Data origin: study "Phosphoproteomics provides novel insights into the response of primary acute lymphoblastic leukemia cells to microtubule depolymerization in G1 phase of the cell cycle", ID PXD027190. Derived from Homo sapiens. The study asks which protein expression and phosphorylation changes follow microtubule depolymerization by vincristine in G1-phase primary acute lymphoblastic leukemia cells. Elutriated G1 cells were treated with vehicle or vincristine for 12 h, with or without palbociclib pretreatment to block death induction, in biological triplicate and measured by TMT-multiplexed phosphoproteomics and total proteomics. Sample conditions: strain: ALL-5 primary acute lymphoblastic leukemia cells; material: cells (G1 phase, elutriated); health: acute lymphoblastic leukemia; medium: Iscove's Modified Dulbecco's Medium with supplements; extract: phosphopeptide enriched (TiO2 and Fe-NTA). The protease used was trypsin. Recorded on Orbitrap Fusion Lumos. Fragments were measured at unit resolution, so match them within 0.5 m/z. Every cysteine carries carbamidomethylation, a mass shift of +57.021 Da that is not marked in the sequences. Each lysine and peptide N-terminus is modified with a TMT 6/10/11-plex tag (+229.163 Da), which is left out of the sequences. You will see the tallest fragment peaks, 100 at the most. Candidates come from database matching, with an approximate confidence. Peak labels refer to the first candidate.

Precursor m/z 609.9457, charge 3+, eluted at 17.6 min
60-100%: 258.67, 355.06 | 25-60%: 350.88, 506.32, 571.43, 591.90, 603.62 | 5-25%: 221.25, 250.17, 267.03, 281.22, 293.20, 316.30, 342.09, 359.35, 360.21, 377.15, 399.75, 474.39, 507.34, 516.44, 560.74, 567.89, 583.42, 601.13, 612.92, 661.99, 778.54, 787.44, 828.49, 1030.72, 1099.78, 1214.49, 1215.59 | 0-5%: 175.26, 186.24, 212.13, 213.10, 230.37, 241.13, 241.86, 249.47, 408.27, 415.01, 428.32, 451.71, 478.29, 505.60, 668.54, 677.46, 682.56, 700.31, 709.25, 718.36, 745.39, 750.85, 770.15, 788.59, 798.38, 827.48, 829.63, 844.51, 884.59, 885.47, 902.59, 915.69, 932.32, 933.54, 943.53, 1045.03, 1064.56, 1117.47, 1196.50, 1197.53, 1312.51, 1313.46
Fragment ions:
175.26	y1 +R
230.37	y3^2+ +QR
516.44	y4 +G
258.67	y4^2+
316.30	y5^2+ +D
798.38	y6 +S[+79.9663]
399.75	y6^2+
267.03	y6^3+
661.99	y11^2+
506.32	b2 +FE
603.62	b3 +P
828.49	b5 +PQ
915.69	b6 +S
1030.72	b7 +D
1312.51	b9 +S[+79.9663]D
827.48	b12^2+ +GQR
408.27	y7-H3PO4^2+
902.59	y8-H3PO4
612.92	y11-H3PO4^2+
677.46	y12-H3PO4^2+
1099.78	b8-H3PO4
1214.49	b9-H3PO4
778.54	b12-H3PO4^2+
350.88	y6-H3PO4^2+ or b4^2+
507.34	b2 13C
829.63	b5 13C
1215.59	b9-H3PO4 13C
1313.46	b9 13C
Match: FEPPQSDS[+79.9663]DGQRR
ID confidence: fairly confident
Next best: FEPPQS[+79.9663]DSDGQRR (doubtful)
The site of the modification is ambiguous.
Intensity explained: 54%; From protein: U2 snRNP-associated SURP motif-containing protein (U2SURP, O15042); Residues: 231-243; Organism: Homo sapiens; Stretches of unproven order: F1-E2, P4-Q5, Q11-R12